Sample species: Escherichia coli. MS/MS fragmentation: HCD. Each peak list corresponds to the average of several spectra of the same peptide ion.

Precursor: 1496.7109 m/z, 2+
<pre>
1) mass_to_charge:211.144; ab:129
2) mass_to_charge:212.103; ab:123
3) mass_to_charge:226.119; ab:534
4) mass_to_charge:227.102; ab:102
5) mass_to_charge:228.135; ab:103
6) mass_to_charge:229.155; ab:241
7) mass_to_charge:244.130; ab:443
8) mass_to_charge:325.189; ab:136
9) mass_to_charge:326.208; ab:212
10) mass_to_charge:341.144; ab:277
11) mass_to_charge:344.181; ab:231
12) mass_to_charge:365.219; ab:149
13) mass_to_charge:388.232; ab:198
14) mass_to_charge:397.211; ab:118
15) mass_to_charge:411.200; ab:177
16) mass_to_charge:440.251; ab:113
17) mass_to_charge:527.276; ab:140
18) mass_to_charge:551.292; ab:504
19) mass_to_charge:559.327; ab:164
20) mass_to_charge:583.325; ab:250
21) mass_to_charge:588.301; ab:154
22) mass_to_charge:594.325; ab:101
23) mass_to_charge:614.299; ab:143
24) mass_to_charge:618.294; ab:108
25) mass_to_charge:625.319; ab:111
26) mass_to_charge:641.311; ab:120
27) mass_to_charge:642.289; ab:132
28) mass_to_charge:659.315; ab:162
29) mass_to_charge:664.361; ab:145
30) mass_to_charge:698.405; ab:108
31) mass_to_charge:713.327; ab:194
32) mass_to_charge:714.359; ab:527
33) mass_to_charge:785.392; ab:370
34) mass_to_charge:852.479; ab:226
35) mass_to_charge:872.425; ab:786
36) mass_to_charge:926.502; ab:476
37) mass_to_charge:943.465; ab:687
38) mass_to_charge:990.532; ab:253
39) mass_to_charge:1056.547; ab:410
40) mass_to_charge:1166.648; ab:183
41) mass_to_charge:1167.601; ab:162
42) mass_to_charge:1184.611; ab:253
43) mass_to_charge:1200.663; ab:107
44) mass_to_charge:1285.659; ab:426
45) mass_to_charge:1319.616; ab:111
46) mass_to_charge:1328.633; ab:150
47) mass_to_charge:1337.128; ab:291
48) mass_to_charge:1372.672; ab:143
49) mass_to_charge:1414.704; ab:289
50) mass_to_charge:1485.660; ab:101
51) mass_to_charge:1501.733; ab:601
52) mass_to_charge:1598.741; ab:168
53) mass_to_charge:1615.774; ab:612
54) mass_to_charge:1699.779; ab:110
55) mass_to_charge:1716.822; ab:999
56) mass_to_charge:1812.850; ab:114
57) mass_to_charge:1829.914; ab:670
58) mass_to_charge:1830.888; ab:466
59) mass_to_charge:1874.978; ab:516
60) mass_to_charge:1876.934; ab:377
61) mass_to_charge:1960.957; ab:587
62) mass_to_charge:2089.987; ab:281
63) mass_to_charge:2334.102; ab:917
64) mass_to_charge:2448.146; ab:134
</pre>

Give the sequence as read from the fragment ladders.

The precursor sits at m/z 1496.7109 with charge 2+, so the neutral mass is 2991.407 Da.

For the y series, read from the C-terminus and start from water plus a proton (19.018):
y 388.232: +369.214 = a gap, not read here
y 551.292: +163.060 = Y
y 714.359: +163.067 = Y
y 785.392: +71.033 = A
y 872.425: +87.033 = S
y 943.465: +71.040 = A
y 1056.547: +113.082 = L/I
y 1184.611: +128.064 = Q
y 1285.659: +101.048 = T
y 1414.704: +129.045 = E
y 1501.733: +87.029 = S
y 1615.774: +114.041 = N
y 1716.822: +101.048 = T
y 1829.914: +113.092 = L/I
y 1960.957: +131.043 = M
y 2089.987: +129.030 = E
y 2334.102: +244.115 = a gap that could be F + P, or L/I + M
y 2448.146: +114.044 = N
Whole peptide (MH+) minus the last y ion: 544.27 = a gap, not read here

Partial sequence: (544.27 Da)N(244.115 Da)EMLTNSETQLASAYY(369.214 Da). L is written for L/I.

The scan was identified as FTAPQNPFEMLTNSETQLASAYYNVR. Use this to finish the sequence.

544.27: FTAPQ, 544.265 by calculation
244.115: PF, 244.121 by calculation
369.214: NVR, 369.212 by calculation
Total: 2991.407 Da calculated, 2991.407 Da from the precursor.

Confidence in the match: 99%
Fragment matches:
NP internal: 212.103
PQ internal: 226.119
y3: 388.232
APQN internal: 411.200
y4: 551.292
PFEML internal: 618.294
b6-H2O: 641.311
b6-NH3: 642.289
b6: 659.315
PQNPFE internal: 713.327
y5: 714.359
y6: 785.392
y7: 872.425
y8: 943.465
y9: 1056.547
y10: 1184.611
y11: 1285.659
y23-NH3++: 1328.633
y23++: 1337.128
y24++: 1372.672
y12: 1414.704
y13: 1501.733
y14-NH3: 1598.741
y14: 1615.774
y15-NH3: 1699.779
y15: 1716.822
y16: 1829.914
y16 isotope: 1830.888
y17: 1960.957
y18: 2089.987
y20: 2334.102
y21: 2448.146